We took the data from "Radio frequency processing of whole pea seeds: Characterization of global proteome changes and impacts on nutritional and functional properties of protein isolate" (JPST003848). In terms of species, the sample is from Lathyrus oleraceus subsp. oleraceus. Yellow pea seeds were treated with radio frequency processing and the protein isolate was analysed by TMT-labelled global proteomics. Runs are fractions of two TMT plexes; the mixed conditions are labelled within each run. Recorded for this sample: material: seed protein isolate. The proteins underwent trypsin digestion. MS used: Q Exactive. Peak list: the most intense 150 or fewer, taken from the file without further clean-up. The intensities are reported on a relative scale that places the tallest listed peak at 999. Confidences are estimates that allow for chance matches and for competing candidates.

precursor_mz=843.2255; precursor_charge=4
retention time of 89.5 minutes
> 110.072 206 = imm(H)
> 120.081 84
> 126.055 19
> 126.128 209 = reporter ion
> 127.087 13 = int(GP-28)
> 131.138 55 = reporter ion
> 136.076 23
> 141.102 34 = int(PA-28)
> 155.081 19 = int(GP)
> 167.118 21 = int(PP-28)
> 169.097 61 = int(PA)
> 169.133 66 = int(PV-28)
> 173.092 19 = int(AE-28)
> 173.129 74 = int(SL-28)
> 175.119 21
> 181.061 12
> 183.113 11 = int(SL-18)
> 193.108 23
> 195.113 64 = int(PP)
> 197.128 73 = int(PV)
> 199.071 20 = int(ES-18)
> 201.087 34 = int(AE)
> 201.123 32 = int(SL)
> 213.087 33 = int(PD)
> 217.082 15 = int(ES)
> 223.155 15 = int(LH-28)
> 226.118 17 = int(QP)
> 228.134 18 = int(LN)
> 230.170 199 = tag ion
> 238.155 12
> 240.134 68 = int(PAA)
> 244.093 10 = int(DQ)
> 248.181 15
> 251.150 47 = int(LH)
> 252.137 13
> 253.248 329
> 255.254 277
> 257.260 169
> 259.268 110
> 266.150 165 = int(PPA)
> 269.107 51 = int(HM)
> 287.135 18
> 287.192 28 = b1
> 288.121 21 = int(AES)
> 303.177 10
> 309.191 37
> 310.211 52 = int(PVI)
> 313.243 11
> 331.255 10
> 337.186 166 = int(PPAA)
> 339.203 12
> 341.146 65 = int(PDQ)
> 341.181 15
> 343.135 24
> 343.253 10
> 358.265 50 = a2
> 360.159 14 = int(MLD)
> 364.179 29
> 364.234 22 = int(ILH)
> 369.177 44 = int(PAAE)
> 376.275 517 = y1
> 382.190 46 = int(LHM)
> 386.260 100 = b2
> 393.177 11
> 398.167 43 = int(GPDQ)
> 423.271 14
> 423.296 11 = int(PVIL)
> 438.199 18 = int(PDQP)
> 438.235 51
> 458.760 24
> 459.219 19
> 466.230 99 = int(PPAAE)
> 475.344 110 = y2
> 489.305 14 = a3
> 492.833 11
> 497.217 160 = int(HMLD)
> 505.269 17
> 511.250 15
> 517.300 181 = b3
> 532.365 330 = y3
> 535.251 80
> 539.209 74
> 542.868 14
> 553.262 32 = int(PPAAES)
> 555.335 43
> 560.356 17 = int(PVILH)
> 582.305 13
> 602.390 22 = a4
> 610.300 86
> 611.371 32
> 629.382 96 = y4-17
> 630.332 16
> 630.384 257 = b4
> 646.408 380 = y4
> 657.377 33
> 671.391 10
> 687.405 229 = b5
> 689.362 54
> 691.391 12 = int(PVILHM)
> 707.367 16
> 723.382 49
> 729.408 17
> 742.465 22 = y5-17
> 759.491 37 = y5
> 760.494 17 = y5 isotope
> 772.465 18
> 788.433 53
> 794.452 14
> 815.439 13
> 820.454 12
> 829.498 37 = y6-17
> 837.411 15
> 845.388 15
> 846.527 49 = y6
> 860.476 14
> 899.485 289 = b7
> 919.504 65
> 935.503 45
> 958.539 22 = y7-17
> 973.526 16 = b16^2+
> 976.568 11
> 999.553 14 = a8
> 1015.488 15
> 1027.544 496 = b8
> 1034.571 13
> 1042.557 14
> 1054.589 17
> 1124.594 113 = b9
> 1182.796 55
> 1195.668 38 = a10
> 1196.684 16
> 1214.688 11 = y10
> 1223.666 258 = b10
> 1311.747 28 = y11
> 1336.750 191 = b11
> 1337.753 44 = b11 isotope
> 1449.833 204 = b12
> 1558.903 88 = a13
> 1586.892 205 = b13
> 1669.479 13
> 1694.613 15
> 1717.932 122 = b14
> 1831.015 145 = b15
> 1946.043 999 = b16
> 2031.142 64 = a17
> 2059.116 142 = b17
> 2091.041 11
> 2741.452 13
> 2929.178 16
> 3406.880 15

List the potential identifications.
1. (tmt)-GVMLGPDQPVILHMLDIPPAAESLNGVK(tmt), 99%

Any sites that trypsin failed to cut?
Zero missed sites.

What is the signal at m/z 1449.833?
m/z: 1449.833 | Ion: b12 | Description: the first 12 residues (GVMLGPDQPVIL), charge 1+

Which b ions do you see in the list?
b1, b2, b3, b4, b5, b7, b8, b9, b10, b11, b12, b13, b14, b15, b16 and b17.